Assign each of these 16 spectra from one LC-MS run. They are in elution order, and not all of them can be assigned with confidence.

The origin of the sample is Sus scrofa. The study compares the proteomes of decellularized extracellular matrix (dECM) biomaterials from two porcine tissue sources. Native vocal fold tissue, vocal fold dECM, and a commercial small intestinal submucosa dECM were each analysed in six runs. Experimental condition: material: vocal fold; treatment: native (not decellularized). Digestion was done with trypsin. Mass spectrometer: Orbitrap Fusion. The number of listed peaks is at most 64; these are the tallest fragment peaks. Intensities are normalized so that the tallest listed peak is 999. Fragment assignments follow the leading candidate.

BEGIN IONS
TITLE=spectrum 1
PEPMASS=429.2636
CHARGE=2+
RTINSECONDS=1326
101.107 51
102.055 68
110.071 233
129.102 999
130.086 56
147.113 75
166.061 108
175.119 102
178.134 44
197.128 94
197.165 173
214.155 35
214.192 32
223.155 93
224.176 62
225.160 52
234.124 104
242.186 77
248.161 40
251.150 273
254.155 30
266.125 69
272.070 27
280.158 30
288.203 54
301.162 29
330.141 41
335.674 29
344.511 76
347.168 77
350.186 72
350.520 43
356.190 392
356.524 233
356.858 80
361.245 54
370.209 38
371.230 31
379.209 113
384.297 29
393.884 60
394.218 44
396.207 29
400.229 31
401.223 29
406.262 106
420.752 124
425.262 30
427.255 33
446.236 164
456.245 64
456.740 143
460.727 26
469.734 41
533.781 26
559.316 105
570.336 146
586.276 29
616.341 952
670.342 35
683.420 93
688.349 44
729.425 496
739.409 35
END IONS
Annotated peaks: 616.341 is y6; 729.425 is y7; 446.236 is y4; 420.752 is prec-NH3^2; 559.316 is y5; 175.119 is y1; 242.186 is b2; 347.168 is y3; 224.176 is b2-H2O; 225.160 is b2-NH3; 101.107 is a1; 330.141 is y3-NH3; 214.192 is a2
Assignment: KLGLVGS(fo)R
Confidence in the match: 90%
Modified residues: formylation on S7; Precursor error: -0.5 ppm; Bonds covered: 6 of 7; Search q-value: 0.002; Precursor neutral mass: 856.513 Da

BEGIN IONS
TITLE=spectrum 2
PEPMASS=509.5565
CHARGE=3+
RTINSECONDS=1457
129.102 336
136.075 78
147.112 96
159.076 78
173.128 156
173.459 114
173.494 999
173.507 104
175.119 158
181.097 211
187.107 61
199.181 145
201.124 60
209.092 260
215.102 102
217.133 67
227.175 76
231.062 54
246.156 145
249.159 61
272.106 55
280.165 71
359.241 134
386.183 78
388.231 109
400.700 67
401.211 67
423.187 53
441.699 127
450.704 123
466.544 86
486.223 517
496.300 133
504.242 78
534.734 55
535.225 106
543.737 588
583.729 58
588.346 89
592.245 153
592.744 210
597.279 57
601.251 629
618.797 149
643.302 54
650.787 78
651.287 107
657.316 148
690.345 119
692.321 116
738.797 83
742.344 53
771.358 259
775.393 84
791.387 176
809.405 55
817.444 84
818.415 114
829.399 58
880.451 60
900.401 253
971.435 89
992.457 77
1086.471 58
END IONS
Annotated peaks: 601.251 is y10^2; 543.737 is y9^2; 486.223 is y8^2; 209.092 is b2-H2O; 771.358 is y6; 900.401 is y7; 592.744 is y10-H2O^2 isotope; 175.119 is y1; 592.245 is y10-H2O^2; 657.316 is y5; 246.156 is y2; 359.241 is y3; 496.300 is y4; 441.699 is y7-H2O^2; 450.704 is y7^2; 651.287 is y11^2 isotope; 535.225 is y9-NH3^2; 215.102 is int(VD); 971.435 is y8; 466.544 is y12^3; 650.787 is y11^2; 386.183 is y6^2; 187.107 is int(VD-CO); 1086.471 is y9; 534.734 is y9-H2O^2; 231.062 is int(DN(deam)); 423.187 is b4-H2O
Assignment: EPVDN(deam)AENC(cm)HLAR
Confidence in the match: 99%
Modified residues: deamidation on N5 and carboxymethylation on C9; Precursor error: +0.6 ppm; Bonds covered: 12 of 12; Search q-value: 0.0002; Precursor neutral mass: 1525.648 Da

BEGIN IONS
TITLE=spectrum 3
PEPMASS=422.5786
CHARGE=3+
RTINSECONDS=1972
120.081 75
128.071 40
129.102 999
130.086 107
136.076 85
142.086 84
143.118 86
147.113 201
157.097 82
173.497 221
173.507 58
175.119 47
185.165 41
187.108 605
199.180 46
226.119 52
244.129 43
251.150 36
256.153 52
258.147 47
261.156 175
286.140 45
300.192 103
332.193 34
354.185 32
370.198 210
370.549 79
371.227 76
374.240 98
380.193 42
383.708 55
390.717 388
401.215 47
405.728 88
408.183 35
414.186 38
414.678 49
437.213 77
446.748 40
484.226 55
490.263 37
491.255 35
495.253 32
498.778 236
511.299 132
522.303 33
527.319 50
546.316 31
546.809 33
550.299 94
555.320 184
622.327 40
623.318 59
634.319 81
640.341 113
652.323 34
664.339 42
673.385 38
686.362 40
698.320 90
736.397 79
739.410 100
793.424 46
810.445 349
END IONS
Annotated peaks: 129.102 is a2; 810.445 is y7; 498.778 is y8^2; 147.113 is y1; 555.320 is y9^2; 261.156 is y2; 511.299 is y4; 640.341 is y5; 130.086 is y1-NH3; 300.192 is int(LK(cm)); 739.410 is y6; 374.240 is y3; 405.728 is y7^2; 157.097 is b2; 370.549 is y9^3; 437.213 is int(AVEH); 371.227 is int(LK(cm)A); 623.318 is y5-NH3; 256.153 is y4^2; 527.319 is b5; 258.147 is int(K(cm)A); 793.424 is y7-NH3; 244.129 is y2-NH3; 380.193 is int(EHI); 622.327 is y5-H2O; 446.748 is b8^2; 490.263 is y8-NH3^2; 251.150 is int(HI); 546.809 is y9-NH3^2; 546.316 is y9-H2O^2
Assignment: GVLK(cm)AVEHINK
Confidence in the match: 75%
Precursor neutral mass: 1264.714 Da

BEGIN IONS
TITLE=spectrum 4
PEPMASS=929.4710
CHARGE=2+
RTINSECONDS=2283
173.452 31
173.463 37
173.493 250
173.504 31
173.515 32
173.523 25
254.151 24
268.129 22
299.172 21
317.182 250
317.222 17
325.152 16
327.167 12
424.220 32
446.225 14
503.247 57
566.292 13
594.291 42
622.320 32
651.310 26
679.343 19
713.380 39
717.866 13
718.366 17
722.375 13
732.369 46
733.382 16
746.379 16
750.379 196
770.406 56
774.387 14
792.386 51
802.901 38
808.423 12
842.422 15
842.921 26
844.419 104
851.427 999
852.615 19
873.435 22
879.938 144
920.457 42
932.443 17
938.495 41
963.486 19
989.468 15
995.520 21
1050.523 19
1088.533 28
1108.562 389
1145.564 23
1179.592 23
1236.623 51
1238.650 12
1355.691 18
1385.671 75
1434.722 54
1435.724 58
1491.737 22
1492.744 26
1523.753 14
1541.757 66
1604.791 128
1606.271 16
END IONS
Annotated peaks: 851.427 is y19^2; 1108.562 is y12; 317.182 is y3; 750.379 is b9; 879.938 is y20^2; 1604.791 is y18; 1541.757 is b18; 1435.724 is y16 isotope; 503.247 is y5; 770.406 is y8; 1434.722 is y16; 1236.623 is y14; 732.369 is b9-H2O; 920.457 is b11; 938.495 is y10; 713.380 is y7; 802.901 is y18^2; 424.220 is b5; 622.320 is b7; 1088.533 is b13; 1492.744 is y17 isotope; 842.921 is y19-NH3^2; 254.151 is b3; 1179.592 is y13; 1145.564 is b14; 268.129 is int(GPP(ox)); 1491.737 is y17; 299.172 is y3-H2O; 995.520 is y11; 679.343 is b8; 1355.691 is b16; 718.366 is y16^2 isotope; 746.379 is y17^2; 325.152 is int(GPP(ox)G); 842.422 is y19-H2O^2; 446.225 is y4; 1523.753 is b18-H2O; 717.866 is y16^2; 327.167 is int(PTGA)
Assignment: VGPP(ox)GPTGAP(ox)GPAGPLGEP(ox)GK
Confidence in the match: 75%
Precursor neutral mass: 1856.927 Da

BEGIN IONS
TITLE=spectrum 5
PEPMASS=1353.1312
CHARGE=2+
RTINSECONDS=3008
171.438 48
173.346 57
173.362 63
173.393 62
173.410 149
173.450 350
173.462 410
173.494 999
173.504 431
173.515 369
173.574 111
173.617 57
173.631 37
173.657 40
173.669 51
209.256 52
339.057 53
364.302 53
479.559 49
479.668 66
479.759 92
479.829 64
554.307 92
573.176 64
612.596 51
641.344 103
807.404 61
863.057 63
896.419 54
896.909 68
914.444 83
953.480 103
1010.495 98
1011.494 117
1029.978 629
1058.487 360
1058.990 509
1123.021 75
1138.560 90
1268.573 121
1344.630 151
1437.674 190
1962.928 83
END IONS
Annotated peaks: 1029.978 is y23^2; 1058.990 is y24^2 isotope; 1058.487 is y24^2; 1437.674 is y16; 1344.630 is prec-NH3^2; 1268.573 is b14; 1011.494 is b11; 641.344 is y7; 953.480 is y11; 1010.495 is y12; 554.307 is y6; 1138.560 is y13; 914.444 is b10; 896.419 is y20^2
Assignment: GFSGLQGPP(ox)GPP(ox)GSP(ox)GEQGPSGASGPAGPR
Confidence in the match: 35%
Precursor neutral mass: 2704.248 Da

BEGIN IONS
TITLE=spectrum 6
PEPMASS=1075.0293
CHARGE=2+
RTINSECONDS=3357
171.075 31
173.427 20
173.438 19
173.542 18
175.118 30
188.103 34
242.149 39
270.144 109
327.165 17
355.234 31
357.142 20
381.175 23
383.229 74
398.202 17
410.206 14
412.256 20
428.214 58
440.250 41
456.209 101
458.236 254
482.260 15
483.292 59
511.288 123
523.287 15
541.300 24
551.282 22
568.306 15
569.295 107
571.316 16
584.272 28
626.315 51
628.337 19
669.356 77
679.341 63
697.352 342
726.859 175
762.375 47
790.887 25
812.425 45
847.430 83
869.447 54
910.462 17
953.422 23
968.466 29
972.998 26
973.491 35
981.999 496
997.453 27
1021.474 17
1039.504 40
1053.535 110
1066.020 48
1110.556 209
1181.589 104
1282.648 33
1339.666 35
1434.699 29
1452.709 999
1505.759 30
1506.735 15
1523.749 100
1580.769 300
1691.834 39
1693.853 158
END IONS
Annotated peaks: 1452.709 is y16; 981.999 is y22^2; 697.352 is b8; 1580.769 is y18; 458.236 is y4; 1110.556 is y12; 726.859 is y16^2; 1693.853 is y19; 511.288 is int(P(ox)GVLGA); 1053.535 is y11; 270.144 is int(P(ox)GV); 569.295 is b6; 1181.589 is y13; 456.209 is b5; 1523.749 is y17; 847.430 is y19^2; 669.356 is a8; 383.229 is int(P(ox)GVL); 679.341 is b8-H2O; 428.214 is a5; 869.447 is y9; 626.315 is b7; 1066.020 is prec-H2O^2; 762.375 is y17^2; 812.425 is y8; 440.250 is int(P(ox)GVLG); 1039.504 is b12; 242.149 is int(LGA); 1691.834 is b20; 1339.666 is y15; 973.491 is y22-NH3^2; 1282.648 is y14; 171.075 is int(P(ox)G); 175.118 is y1; 968.466 is b11; 1434.699 is b17; 972.998 is y22-H2O^2; 790.887 is y18^2; 541.300 is a6; 551.282 is b6-H2O; 357.142 is b4; 628.337 is y6; 327.165 is int(TAGP); 571.316 is y5; 1506.735 is y17-NH3
Assignment: GEP(ox)GVLGAP(ox)GTAGPSGPSGLPGER
Confidence in the match: 75%
Precursor neutral mass: 2148.044 Da

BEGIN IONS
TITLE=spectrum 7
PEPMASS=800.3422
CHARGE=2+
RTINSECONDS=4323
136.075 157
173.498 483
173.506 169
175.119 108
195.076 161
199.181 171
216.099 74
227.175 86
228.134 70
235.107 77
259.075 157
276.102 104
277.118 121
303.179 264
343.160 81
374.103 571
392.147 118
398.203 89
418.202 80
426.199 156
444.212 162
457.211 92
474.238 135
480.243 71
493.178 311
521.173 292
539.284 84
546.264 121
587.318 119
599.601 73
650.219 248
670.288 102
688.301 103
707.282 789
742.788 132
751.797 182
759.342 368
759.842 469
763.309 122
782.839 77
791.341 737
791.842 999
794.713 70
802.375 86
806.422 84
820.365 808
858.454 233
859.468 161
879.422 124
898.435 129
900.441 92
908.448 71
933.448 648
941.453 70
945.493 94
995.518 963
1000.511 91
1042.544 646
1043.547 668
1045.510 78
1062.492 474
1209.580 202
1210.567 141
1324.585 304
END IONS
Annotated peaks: 791.842 is prec-H2O^2 isotope; 820.365 is y7; 707.282 is y6; 791.341 is prec-H2O^2; 933.448 is y8; 374.103 is b3-NH3; 1062.492 is y9; 1324.585 is y11; 521.173 is b4-NH3; 303.179 is y3; 650.219 is b5-NH3; 199.181 is int(LL-CO); 259.075 is b2-NH3; 546.264 is y5; 277.118 is int(FE); 392.147 is int(DFE); 175.119 is y1; 276.102 is b2; 227.175 is int(LL); 418.202 is y4
Assignment: QM(ox)DFELLC(cm)QN(deam)GAR
Confidence in the match: 98%
Modified residues: oxidation on M2, carboxymethylation on C8 and deamidation on N10; Precursor error: -0.4 ppm; Bonds covered: 9 of 12; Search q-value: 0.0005; Precursor neutral mass: 1598.670 Da

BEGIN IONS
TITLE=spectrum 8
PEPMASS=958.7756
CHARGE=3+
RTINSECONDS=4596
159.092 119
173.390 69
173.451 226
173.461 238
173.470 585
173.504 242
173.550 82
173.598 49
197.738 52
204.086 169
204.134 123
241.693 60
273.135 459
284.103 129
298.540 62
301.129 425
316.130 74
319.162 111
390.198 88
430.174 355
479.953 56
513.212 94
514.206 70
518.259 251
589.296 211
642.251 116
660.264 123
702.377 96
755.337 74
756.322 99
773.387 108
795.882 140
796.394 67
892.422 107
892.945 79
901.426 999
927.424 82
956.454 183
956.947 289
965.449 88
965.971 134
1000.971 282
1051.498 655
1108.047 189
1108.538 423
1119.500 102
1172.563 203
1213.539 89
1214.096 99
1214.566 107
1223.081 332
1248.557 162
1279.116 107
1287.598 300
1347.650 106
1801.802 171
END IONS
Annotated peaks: 901.426 is y19^2; 1051.498 is y22^2; 273.135 is a2; 301.129 is b2; 430.174 is b3; 1223.081 is y25^2; 1287.598 is y26^2; 956.947 is y20-NH3^2; 1000.971 is y21^2; 518.259 is y6; 589.296 is y7; 1172.563 is y24^2; 1108.047 is y23^2; 956.454 is y20-H2O^2; 1248.557 is y13; 284.103 is b2-NH3; 204.134 is y2; 660.264 is b5; 159.092 is W immonium; 642.251 is b5-H2O; 319.162 is y3; 892.422 is y19-H2O^2; 1214.566 is y25-NH3^2; 1119.500 is y12; 756.322 is b6-NH3; 702.377 is y8; 513.212 is b4-H2O; 390.198 is y4; 965.449 is y20^2; 927.424 is b8-H2O; 316.130 is int(WE); 755.337 is b6-H2O
Assignment: NWETEITAQPDGGKVENC(cm)AALAGAAN(deam)GK
Confidence in the match: 99%
Modified residues: carboxymethylation on C18 and deamidation on N26; Precursor error: -3.1 ppm; Bonds covered: 16 of 27; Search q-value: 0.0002; Precursor neutral mass: 2873.305 Da

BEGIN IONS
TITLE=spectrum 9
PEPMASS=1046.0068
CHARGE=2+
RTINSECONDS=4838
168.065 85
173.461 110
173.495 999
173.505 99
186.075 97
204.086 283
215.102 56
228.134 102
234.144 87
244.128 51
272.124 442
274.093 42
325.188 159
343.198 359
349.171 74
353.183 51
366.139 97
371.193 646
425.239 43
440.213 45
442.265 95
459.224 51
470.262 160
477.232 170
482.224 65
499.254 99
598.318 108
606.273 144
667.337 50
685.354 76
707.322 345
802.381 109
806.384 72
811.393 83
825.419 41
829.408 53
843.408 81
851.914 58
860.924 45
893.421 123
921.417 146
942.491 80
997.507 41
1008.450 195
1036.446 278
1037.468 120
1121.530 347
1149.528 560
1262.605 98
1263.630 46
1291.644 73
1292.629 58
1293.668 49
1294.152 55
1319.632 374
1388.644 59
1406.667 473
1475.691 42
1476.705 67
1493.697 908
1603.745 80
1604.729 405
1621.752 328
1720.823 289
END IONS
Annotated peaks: 1493.697 is y14; 371.193 is b4; 1149.528 is y10; 1406.667 is y13; 272.124 is b3; 1604.729 is y15-NH3; 1319.632 is y12; 343.198 is a4; 707.322 is y6; 1621.752 is y15; 1720.823 is y16; 1036.446 is y9; 477.232 is y4; 470.262 is b5; 921.417 is y8; 606.273 is y5; 802.381 is y15-H2O^2; 598.318 is b6; 228.134 is int(VQ); 1262.605 is y11; 442.265 is a5; 234.144 is y2; 811.393 is y15^2; 942.491 is b10; 1603.745 is y15-H2O; 685.354 is b7; 349.171 is y3; 806.384 is y7; 1476.705 is y14-H2O isotope; 1388.644 is y13-H2O; 851.914 is y16-H2O^2; 215.102 is b2; 829.408 is b9; 244.128 is a3; 459.224 is y4-H2O; 353.183 is b4-H2O; 667.337 is b7-H2O; 860.924 is y16^2; 1475.691 is y14-H2O
Assignment: VDGVVQSSGILDS(fo)VTEQDSK
Confidence in the match: 85%
Modified residues: formylation on S13; Precursor error: -1.2 ppm; Bonds covered: 17 of 19; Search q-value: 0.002; Precursor neutral mass: 2089.999 Da

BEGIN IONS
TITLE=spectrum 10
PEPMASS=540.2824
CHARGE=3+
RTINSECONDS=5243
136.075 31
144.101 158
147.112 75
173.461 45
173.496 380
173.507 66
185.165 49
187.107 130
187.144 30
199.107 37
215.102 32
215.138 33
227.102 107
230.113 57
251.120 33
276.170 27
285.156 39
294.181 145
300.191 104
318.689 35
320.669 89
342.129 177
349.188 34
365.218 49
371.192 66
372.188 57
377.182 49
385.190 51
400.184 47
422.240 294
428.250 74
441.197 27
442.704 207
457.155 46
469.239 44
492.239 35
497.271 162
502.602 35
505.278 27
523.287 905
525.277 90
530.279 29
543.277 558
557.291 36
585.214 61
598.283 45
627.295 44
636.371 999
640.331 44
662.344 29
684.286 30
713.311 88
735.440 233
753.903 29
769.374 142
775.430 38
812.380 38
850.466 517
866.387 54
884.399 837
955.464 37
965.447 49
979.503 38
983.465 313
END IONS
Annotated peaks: 636.371 is y6; 523.287 is y5; 884.399 is b8; 543.277 is b5; 850.466 is y8; 983.465 is b9; 422.240 is y4; 735.440 is y7; 442.704 is b8^2; 342.129 is int(DPE); 294.181 is y2; 769.374 is b7; 187.107 is int(DV-CO); 227.102 is int(PE); 300.191 is b2; 320.669 is b6^2; 147.112 is y1; 428.250 is b4; 230.113 is int(TGA); 866.387 is b8-H2O; 385.190 is b7^2; 377.182 is int(TGAF); 365.218 is y3; 457.155 is int(DPED); 640.331 is b6; 979.503 is y9; 199.107 is int(PE-CO); 318.689 is y6^2; 492.239 is b9^2; 215.138 is int(IT); 215.102 is int(DV); 187.144 is int(IT-CO); 441.197 is int(PEDV); 276.170 is y2-H2O; 505.278 is y5-H2O
Assignment: LK(cm)GADPEDVITGAFK
Confidence in the match: 70%
Precursor neutral mass: 1617.825 Da

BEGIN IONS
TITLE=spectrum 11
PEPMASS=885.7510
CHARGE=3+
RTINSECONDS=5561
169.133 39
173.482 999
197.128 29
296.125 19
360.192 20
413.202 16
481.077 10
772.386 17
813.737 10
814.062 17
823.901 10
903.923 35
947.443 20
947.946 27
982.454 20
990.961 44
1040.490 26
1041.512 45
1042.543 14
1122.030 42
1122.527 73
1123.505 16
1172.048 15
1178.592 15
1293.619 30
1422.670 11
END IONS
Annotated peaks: 1122.527 is y20^2 isotope; 990.961 is y18^2; 1122.030 is y20^2; 903.923 is y16^2; 1293.619 is y12; 947.946 is y17^2 isotope; 1040.490 is y19^2; 947.443 is y17^2; 296.125 is b3-H2O; 413.202 is b4; 1178.592 is y11; 1422.670 is y13
Assignment: DTPVYVSSPTWEN(deam)HNGVFTTAGFK
Confidence in the match: 55%
Lower-ranked matches: DTPVYVSSPTWENHN(deam)GVFTTAGFK, 15%
The site of the modification is ambiguous.
Precursor neutral mass: 2654.231 Da

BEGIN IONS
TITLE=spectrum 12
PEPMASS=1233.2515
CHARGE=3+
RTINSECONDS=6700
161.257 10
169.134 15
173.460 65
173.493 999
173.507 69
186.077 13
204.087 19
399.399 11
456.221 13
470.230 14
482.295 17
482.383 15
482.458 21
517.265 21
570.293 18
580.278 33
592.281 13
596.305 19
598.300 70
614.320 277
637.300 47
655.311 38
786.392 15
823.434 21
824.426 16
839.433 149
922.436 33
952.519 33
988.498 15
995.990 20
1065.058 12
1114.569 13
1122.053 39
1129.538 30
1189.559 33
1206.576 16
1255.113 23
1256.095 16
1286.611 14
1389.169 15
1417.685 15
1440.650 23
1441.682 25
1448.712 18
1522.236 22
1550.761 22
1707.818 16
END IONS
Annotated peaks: 614.320 is y5; 839.433 is y7; 637.300 is b8-H2O; 655.311 is b8; 952.519 is y8; 580.278 is b7-H2O; 922.436 is b11; 1189.559 is b14; 1129.538 is y21^2; 1255.113 is y24^2; 1522.236 is y30^2; 1550.761 is y31^2; 517.265 is y4; 995.990 is y18^2; 596.305 is y5-H2O; 1448.712 is y12; 1707.818 is b20; 1206.576 is y23^2; 1286.611 is b15
Assignment: TGDAGPVGPP(ox)GP(ox)PGPPGP(ox)PGPPSGGFDFSFLPQPP(ox)QEK
Confidence in the match: 10%
Lower-ranked matches: TGDAGPVGP(ox)PGPP(ox)GPPGP(ox)PGPPSGGFDFSFLPQPP(ox)QEK, 10%; TGDAGPVGP(ox)PGP(ox)PGPPGPP(ox)GPPSGGFDFSFLPQPP(ox)QEK, 10%
The site of the modification is ambiguous.
Precursor neutral mass: 3696.733 Da

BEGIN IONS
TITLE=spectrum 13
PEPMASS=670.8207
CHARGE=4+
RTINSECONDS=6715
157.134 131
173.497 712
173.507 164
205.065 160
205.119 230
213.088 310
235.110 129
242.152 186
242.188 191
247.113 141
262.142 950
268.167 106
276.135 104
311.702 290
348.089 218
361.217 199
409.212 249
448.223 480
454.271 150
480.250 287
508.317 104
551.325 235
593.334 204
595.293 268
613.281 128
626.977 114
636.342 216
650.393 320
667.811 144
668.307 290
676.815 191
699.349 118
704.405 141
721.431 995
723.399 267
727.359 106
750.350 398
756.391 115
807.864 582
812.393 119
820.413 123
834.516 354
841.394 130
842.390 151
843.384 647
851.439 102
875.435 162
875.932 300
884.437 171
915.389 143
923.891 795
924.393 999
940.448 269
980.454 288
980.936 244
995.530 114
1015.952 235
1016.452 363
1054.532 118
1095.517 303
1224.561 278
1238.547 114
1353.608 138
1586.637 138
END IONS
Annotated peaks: none made
Assignment: unidentified
Precursor neutral mass: 2679.254 Da

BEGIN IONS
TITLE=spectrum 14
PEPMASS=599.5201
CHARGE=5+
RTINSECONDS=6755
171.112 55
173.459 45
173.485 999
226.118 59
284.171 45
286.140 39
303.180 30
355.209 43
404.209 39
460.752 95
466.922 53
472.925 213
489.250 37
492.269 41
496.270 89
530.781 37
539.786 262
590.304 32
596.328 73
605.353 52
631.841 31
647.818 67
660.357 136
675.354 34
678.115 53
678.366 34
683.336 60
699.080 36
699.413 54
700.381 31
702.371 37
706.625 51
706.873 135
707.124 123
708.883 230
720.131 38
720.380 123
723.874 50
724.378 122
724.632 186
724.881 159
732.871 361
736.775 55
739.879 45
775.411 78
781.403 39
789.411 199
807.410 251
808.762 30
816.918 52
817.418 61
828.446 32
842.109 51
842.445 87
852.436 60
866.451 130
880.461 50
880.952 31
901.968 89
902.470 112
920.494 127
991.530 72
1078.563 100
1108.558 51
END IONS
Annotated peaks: 732.871 is b14^2; 539.786 is y10^2; 807.410 is y7; 708.883 is y14^2; 472.925 is y14^3; 789.411 is b15^2; 660.357 is y13^2; 866.451 is b17^2; 920.494 is y8; 720.380 is y6; 902.470 is b18^2 isotope; 1078.563 is y10; 460.752 is y8^2; 901.968 is b18^2; 496.270 is y9^2; 842.445 is y24^3 isotope; 596.328 is y11^2; 991.530 is y9; 226.118 is int(PGA); 171.112 is b2; 605.353 is y5; 842.109 is y24^3; 284.171 is y2; 355.209 is y3; 492.269 is y4; 404.209 is y7^2; 286.140 is b3; 530.781 is y10-H2O^2; 702.371 is y6-H2O; 675.354 is b13^2; 828.446 is b8; 631.841 is y12^2; 303.180 is y5^2
Assignment: VADALTK(cm)AVGHLDDLPGALSALSDLHAHK
Confidence in the match: 65%
Precursor neutral mass: 2992.564 Da

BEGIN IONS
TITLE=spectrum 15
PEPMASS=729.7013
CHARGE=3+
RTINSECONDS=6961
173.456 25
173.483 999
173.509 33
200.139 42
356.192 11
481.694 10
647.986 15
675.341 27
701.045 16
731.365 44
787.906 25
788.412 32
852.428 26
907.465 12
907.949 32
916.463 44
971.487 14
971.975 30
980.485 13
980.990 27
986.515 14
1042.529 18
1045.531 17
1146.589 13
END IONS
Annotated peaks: 916.463 is y16^2; 731.365 is y13^2; 200.139 is a2; 907.949 is y16-NH3^2; 788.412 is y14^2 isotope; 971.975 is y17-NH3^2; 675.341 is y6; 980.990 is y17^2 isotope; 852.428 is y15^2; 787.906 is y14^2; 1045.531 is y9; 971.487 is y17-H2O^2; 1146.589 is y10; 980.485 is y17^2; 907.465 is y16-H2O^2; 356.192 is b3
Assignment: NLQQEISDLTEQIAEGGK(cm)R
Confidence in the match: 65%
Precursor neutral mass: 2186.082 Da

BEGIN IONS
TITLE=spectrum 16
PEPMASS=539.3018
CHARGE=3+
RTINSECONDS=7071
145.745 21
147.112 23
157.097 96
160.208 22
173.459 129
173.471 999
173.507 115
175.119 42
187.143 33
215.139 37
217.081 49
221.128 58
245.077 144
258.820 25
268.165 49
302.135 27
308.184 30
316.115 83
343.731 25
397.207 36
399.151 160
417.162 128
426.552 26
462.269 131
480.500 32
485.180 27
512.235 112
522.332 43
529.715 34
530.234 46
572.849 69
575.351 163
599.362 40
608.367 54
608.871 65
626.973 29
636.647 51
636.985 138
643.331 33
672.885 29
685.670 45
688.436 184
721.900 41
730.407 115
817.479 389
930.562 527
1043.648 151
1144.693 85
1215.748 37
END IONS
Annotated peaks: 930.562 is y7; 817.479 is y6; 688.436 is y5; 575.351 is y4; 1043.648 is y8; 245.077 is int(DE); 462.269 is y3; 417.162 is int(DEAT); 730.407 is y12^2; 157.097 is b2; 1144.693 is y9; 316.115 is int(DEA); 572.849 is y9^2; 608.871 is y10^2 isotope; 608.367 is y10^2; 217.081 is int(DE-CO); 522.332 is y8^2; 175.119 is y1; 721.900 is y12-NH3^2; 599.362 is y10-H2O^2; 1215.748 is y10; 215.139 is int(TI); 187.143 is int(TI-CO); 672.885 is y11^2; 302.135 is int(EAT)
Assignment: GVDEATIIEILTK(cm)R
Confidence in the match: 75%
Precursor neutral mass: 1614.884 Da